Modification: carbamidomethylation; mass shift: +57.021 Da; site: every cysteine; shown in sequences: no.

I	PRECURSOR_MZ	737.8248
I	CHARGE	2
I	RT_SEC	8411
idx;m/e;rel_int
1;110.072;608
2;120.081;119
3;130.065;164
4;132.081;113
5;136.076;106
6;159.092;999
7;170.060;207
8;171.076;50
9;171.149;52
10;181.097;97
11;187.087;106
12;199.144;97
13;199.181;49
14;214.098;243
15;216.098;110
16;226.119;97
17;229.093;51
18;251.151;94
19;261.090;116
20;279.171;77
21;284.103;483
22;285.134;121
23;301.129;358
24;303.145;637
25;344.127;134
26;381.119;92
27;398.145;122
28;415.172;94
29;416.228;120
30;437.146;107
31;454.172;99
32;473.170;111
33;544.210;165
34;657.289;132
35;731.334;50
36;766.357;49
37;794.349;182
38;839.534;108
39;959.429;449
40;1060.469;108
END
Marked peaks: 303.145 [y2]; 416.228 [y3]; 731.334 [y6]; 959.429 [y8]; 1060.469 [y9]; 301.129 [b2]; 415.172 [b3]; 285.134 [y2-H2O]; 284.103 [b2-NH3]; 398.145 [b3-NH3]; 216.098 [NT internal]; 229.093 [NN internal]; 251.151 [LH internal]; 344.127 [PMD internal]; 473.170 [PMDE internal]; 544.210 [PMDEA internal]; 657.289 [PMDEAL internal]; 110.072 [H immonium]; 120.081 [F immonium]; 159.092 [W immonium]
Candidate sequences:
1) WNNTPMDEALHF | 99%
Chemical formula: C66H91N17O20S | Calculated monoisotopic mass: 1473.6347 Da | Precursor mass error: +0.2 ppm | Explained intensity: 70% | Cleavages seen: 6 of 11 | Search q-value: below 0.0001 | From protein: Glutaminase kidney isoform, mitochondrial (GLS, O94925) | Protein's organism: Homo sapiens | Measured neutral mass: 1473.635 Da | Cleavage: one end was not made by the enzyme

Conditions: The sample comes from Homo sapiens. The digestion used trypsin. Setup: Q Exactive HF, HCD.